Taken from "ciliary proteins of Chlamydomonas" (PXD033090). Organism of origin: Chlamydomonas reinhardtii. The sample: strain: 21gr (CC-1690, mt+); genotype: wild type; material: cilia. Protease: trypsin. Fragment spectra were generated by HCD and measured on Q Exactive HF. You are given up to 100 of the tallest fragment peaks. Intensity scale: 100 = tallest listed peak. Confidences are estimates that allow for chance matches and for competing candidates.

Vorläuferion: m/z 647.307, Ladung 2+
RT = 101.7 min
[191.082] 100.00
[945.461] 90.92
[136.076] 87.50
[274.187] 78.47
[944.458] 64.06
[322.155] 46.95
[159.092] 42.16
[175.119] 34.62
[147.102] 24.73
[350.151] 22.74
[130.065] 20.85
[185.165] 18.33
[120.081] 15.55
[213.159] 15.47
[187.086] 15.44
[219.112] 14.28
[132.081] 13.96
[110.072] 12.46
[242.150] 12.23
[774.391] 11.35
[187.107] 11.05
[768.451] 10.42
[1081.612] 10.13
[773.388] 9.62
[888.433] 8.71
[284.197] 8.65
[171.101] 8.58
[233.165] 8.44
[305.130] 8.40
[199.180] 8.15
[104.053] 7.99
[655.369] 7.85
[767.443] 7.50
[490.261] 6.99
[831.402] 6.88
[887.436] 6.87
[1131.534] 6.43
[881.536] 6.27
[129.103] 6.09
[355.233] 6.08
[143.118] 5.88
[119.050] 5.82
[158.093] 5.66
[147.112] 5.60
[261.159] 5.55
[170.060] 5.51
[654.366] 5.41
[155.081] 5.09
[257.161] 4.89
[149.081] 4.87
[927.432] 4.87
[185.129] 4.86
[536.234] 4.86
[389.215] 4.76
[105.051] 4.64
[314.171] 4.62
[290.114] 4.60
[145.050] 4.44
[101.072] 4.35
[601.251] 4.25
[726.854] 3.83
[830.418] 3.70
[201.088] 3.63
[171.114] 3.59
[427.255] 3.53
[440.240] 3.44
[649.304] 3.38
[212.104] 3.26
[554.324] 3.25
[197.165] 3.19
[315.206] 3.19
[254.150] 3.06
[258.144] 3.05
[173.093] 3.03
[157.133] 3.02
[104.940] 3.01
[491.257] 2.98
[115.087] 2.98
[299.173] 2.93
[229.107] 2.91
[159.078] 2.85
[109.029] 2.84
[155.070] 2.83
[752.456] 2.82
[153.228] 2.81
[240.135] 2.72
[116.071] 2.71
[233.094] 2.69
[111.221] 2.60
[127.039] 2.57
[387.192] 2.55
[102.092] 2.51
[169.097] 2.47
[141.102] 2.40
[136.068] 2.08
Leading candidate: YWGGGPWTDVR - near certain
Chemical formula: C61H80N16O16 | Bonds covered: 8 of 10 | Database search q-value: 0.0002 | Protein match: Heterokaryon incompatibility domain-containing protein (CHLRE_08g358564v5, A0A2K3DGA6) | Location: 525-535 | Observed mass: 1292.599 Da | Residues the ladder does not order: Y1-W2, P6-W7
Fragment annotation:
136.076 → imm Y
274.187 → y2
944.458 → y9
322.155 → a2
159.092 → imm W
175.119 → y1
350.151 → b2
773.388 → y6
490.261 → y4
887.436 → y8
158.093 → y1-17
257.161 → y2-17
927.432 → y9-17
389.215 → y3
830.418 → y7
212.104 → int(GGP)